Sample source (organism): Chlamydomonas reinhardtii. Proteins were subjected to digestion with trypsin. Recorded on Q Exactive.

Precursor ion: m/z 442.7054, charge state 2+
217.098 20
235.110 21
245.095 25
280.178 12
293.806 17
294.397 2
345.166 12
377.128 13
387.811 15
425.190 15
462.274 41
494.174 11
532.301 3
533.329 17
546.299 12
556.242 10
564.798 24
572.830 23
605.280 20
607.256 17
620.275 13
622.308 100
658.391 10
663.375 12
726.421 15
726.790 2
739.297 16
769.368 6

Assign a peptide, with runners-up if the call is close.
1. DFC(cam)ALMK (0.99)

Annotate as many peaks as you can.
462.274 y4, 622.308 y5, 769.368 y6, 494.174 b4, 607.256 b5, 605.280 y5-NH3, 245.095 b2-H2O, 235.110 a2